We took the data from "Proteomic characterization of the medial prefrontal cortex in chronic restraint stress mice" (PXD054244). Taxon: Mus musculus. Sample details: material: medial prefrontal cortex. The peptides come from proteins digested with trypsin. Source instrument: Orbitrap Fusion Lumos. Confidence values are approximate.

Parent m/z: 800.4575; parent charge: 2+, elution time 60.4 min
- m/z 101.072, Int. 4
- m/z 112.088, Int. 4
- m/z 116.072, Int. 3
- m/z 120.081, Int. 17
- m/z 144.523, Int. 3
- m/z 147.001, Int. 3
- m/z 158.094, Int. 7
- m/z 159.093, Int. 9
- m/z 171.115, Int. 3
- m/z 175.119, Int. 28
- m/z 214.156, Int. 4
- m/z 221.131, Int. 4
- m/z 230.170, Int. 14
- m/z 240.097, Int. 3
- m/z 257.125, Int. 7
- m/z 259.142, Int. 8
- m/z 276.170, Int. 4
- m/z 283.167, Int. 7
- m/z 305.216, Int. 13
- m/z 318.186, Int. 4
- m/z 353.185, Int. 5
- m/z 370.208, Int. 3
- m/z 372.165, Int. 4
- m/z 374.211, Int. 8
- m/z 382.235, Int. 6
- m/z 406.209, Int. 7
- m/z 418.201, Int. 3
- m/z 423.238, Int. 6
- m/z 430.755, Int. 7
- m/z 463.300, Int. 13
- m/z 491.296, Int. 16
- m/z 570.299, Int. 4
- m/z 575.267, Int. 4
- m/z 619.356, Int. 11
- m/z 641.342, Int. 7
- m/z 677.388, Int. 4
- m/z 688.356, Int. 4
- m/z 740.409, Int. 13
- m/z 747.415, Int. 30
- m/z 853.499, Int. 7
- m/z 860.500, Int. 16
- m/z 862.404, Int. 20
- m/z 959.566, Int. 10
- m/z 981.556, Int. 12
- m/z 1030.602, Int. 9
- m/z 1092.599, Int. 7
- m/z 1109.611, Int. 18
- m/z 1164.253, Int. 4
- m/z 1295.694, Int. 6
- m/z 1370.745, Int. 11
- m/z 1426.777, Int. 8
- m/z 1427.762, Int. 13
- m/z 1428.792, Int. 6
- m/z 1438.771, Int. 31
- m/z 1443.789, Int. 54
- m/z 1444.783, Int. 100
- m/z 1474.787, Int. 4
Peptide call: [+304.2071]-WQQIVAFFTR - confident
Modified residues: a TMTpro tag on the N-terminus
Chemical formula: C71[13C]7H115N17[15N]2O17
Monoisotopic mass: 1598.8894 Da
Precursor mass error: +6.9 ppm
Intensity explained: 45%
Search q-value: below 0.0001
Species: Mus musculus
Residues whose order the peaks leave open: none
Peaks accounted for: 175.119 y1; 276.170 y2; 423.238 y3; 570.299 y4; 641.342 y5; 740.409 y6; 853.499 y7; 981.556 y8; 1109.611 y9; 491.296 b1; 619.356 b2; 747.415 b3; 860.500 b4; 959.566 b5; 1030.602 b6; 158.094 y1-NH3; 259.142 y2-NH3; 406.209 y3-NH3; 1092.599 y9-NH3; 463.300 a1; 171.115 internal VA; 257.125 internal QQ; 370.208 internal QQI; 101.072 immonium Q; 112.088 immonium R-NH3; 120.081 immonium F; 159.093 immonium W; 305.216 tag ion